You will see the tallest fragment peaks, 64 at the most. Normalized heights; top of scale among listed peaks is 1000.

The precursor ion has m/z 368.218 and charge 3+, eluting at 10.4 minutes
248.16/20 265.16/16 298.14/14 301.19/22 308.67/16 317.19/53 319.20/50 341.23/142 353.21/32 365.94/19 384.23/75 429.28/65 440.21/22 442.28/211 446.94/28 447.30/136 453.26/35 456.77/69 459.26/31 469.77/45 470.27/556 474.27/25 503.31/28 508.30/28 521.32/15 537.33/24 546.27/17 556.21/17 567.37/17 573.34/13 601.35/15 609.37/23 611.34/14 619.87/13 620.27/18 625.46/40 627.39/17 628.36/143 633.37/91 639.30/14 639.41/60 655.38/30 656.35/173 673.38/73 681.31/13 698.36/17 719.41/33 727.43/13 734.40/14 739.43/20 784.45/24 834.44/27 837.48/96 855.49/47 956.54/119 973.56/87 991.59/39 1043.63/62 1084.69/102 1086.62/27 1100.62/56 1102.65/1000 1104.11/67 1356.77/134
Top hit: RLAEWKATK
ID confidence: 0.99
PTMs: none; Bonds covered: 6 of 8; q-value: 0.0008; Organism: Homo sapiens; Measured neutral mass: 1101.632 Da; Residues the ladder does not order: R1-A3
Marked peaks: 248.16 y2 | 301.19 y3-H2O | 308.67 y5-NH3^2+ | 317.19 y5^2+ | 319.20 y3 | 341.23 b3 | 429.28 y4-H2O | 442.28 a4 | 447.30 y4 | 469.77 b8-H2O^2+ | 470.27 b4 | 628.36 a5 | 633.37 y5 | 656.35 b5 | 784.45 b6 | 837.48 b7-H2O | 855.49 b7 | 956.54 b8 | 1102.65 precursor

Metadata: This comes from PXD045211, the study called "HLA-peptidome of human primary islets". The sample was prepared from Homo sapiens. Enzyme field: none; sample not digested. Instrument for these spectra: timsTOF SCP.